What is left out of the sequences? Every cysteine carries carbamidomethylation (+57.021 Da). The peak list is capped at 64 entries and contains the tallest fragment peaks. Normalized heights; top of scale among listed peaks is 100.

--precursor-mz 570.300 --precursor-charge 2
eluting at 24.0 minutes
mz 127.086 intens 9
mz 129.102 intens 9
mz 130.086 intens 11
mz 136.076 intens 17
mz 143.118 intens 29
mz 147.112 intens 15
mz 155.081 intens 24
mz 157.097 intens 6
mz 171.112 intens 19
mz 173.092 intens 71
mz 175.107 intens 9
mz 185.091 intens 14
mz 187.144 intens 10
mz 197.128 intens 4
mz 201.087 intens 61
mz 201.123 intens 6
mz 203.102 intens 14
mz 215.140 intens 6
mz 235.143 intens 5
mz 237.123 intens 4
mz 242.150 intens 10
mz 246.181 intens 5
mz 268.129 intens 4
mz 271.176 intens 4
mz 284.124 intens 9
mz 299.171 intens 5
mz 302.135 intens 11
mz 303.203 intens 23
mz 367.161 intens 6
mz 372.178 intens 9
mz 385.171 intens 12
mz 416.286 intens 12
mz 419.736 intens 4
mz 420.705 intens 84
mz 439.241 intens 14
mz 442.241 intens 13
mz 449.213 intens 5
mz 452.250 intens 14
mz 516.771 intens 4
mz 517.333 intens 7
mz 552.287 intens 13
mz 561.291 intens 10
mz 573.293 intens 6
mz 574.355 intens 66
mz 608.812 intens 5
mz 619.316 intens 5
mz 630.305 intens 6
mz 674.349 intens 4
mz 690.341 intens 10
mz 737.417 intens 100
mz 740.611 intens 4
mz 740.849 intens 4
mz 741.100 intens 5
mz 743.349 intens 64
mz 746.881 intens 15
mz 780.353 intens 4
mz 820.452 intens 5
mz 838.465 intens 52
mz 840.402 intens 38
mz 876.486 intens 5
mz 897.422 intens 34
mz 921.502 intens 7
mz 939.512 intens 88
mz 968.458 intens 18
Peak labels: y1 at 147.11; y2 at 246.18; y3 at 303.20; y4 at 416.29; y5 at 517.33; y6 at 574.36; y7 at 737.42; y8 at 838.47; y8²⁺ at 419.74; y9 at 939.51; b2 at 201.09; b3 at 302.14; y1-H2O at 129.10; y1-NH3 at 130.09; y8-H2O at 820.45; y9-H2O at 921.50; b3-H2O at 284.12; b4-H2O at 385.17; a2 at 173.09; parent-H2O²⁺ at 561.29; int IG-CO at 143.12; int GV at 157.10; int IG at 171.11; int TT-CO at 175.11; int TT-H2O at 185.09; int TI-CO at 187.14; int TI-H2O at 197.13; int TT at 203.10; int TI at 215.14; immonium Y at 136.08
Candidates, best first:
  AETTYGTIGVK [confident]
Calculated monoisotopic mass: 1138.5870 Da; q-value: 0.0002; Stretches of unproven order: A1-E2

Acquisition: The protease here was trypsin. Data were collected with HCD fragmentation on LTQ Orbitrap.